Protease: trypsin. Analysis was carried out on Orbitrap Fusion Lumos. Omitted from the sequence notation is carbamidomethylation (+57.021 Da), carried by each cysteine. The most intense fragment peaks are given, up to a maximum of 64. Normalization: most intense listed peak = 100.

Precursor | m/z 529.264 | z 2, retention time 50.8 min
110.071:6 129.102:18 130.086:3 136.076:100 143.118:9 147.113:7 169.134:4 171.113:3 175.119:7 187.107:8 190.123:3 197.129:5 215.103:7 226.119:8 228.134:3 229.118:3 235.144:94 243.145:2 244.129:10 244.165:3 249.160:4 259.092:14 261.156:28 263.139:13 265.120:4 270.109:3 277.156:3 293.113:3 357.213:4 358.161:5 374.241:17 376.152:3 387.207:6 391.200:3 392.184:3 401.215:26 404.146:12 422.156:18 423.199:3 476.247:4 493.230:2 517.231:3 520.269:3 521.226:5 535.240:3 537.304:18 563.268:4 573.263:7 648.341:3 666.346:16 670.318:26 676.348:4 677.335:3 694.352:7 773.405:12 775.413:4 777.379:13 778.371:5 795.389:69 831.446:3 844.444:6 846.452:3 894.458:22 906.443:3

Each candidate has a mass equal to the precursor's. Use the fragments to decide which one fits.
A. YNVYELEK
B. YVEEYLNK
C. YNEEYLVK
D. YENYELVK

Answer: B
Compare the matched b and y ions: 2 for A, 10 for B, 2 for C and 3 for D.

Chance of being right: 99%
What each peak is: 147.113 is y1 | 261.156 is y2 | 374.241 is y3 | 537.304 is y4 | 666.346 is y5 | 795.389 is y6 | 894.458 is y7 | 263.139 is b2 | 392.184 is b3 | 521.226 is b4 | 129.102 is y1-H2O | 130.086 is y1-NH3 | 243.145 is y2-H2O | 244.129 is y2-NH3 | 357.213 is y3-NH3 | 648.341 is y5-H2O | 777.379 is y6-H2O | 235.144 is a2 | 493.230 is a4 | 228.134 is LN internal | 229.118 is VE internal | 249.160 is YL-CO internal | 259.092 is EE internal | 265.120 is EY-CO internal | 277.156 is YL internal | 293.113 is EY internal | 358.161 is VEE internal | 391.200 is YLN internal | 404.146 is EEY-H2O internal | 422.156 is EEY internal | 535.240 is EEYL internal | 136.076 is imm Y
Likely co-fragmented peptide: KLDHAEPDKPVLVPGDPER (4+, m/z 528.78): 175.119 is y1 | 401.215 is y3 | 573.263 is y5 | 670.318 is y6 | 694.352 is b6